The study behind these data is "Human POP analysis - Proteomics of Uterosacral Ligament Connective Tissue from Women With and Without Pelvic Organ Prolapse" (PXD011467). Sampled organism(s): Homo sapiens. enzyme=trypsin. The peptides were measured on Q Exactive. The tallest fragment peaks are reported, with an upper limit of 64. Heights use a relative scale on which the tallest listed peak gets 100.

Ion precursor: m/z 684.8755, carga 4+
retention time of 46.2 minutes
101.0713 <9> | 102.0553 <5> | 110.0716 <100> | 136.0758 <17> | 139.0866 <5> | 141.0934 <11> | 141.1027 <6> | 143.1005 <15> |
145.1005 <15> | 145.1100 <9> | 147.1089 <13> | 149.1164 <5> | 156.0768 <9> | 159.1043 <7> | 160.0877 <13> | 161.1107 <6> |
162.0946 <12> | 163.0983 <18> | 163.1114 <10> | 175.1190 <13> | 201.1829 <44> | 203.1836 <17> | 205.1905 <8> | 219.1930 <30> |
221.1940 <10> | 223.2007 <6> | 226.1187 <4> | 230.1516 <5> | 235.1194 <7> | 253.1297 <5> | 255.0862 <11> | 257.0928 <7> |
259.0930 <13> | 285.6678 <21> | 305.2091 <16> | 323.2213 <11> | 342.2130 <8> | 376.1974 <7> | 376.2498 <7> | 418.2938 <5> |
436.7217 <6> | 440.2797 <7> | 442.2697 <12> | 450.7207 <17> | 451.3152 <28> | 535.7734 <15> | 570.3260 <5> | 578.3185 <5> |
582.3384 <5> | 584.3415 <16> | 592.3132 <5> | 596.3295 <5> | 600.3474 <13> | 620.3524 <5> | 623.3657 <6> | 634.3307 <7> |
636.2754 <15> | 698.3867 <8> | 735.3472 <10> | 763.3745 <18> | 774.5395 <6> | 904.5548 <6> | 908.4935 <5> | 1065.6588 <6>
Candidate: [iTRAQ8plex]-AEEEHLGILGPQLHADVGDK[iTRAQ8plex], probability 0.90
Explained intensity: 31%; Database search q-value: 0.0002; Source protein: Ceruloplasmin (CP, P00450); Stretches of unproven order: L6-G7, L9-H14, A15-V17, G18-D19
Matched peaks: 101.0713 (imm(Q)), 102.0553 (imm(E)), 110.0716 (imm(H)), 305.2091 (intact tag), 376.2498 (b1), 450.7207 (b5^2), 451.3152 (y1), 535.7734 (b7^2), 592.3132 (b8^2), 623.3657 (y3), 634.3307 (b3), 763.3745 (b4), 908.4935 (y6)